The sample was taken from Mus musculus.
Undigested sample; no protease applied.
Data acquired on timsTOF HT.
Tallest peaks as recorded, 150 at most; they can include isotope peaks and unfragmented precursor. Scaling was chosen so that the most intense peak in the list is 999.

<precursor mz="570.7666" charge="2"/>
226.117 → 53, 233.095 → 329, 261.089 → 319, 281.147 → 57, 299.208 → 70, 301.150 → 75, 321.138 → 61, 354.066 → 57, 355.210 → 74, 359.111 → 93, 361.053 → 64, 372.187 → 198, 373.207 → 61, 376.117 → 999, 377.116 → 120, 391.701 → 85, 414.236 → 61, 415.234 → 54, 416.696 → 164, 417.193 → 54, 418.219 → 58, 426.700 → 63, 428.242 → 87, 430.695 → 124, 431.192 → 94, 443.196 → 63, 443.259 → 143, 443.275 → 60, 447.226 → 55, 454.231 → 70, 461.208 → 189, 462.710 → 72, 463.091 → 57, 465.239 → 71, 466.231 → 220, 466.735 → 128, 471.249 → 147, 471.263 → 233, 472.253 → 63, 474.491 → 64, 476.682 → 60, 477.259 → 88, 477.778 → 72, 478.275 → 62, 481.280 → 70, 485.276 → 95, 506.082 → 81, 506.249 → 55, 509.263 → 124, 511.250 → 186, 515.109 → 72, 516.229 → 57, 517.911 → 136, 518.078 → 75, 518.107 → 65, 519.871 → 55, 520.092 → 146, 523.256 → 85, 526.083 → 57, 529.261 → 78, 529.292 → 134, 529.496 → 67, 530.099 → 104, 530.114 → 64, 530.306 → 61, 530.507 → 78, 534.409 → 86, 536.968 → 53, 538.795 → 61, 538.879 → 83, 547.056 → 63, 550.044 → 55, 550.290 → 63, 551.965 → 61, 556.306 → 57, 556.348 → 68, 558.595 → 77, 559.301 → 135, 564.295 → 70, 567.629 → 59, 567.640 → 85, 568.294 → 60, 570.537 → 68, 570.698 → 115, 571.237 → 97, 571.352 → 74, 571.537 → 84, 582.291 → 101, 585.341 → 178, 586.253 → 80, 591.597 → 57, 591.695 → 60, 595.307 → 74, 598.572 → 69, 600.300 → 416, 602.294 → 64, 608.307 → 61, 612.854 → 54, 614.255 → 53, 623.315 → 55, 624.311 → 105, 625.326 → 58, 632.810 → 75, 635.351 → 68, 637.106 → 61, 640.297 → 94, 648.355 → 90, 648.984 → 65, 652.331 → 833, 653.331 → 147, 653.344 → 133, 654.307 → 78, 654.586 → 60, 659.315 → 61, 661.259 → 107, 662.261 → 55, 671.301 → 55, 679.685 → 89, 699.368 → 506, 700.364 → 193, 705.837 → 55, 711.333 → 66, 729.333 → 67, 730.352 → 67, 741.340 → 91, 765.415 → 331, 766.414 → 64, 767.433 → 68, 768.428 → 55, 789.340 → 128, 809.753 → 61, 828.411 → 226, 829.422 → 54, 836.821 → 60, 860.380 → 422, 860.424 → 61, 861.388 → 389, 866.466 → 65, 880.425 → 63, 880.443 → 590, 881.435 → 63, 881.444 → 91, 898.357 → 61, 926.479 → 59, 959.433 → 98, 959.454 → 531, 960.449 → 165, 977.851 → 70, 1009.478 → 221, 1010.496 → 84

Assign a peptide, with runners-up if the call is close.
MEDLGDKAVY
Probability: 0.99
Competing matches: none close

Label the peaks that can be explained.
233.095 (a2); 261.089 (b2); 281.147 (y2); 299.208 (int(KAV)); 301.150 (int(GDK)); 372.187 (int(GDKA)); 376.117 (b3); 414.236 (int(LGDK)); 430.695 (b8++); 595.307 (y5); 652.331 (y6); 653.331 (y6 13C); 661.259 (b6); 662.261 (b6 13C); 765.415 (y7); 766.414 (y7 13C); 789.340 (b7); 860.380 (b8); 861.388 (b8 13C); 880.443 (y8); 881.444 (y8 13C); 959.454 (b9); 960.449 (b9 13C); 1009.478 (y9)

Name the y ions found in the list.
y2, y5, y6, y7, y8 and y9.

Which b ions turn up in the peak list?
b2, b3, b6, b7, b8 and b9.

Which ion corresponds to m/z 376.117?
The ion observed at m/z 376.117 is b3. It represents the first 3 residues (MED), charge 1+.

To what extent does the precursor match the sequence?
A theoretical m/z of 570.7657 puts the error at +1.6 ppm.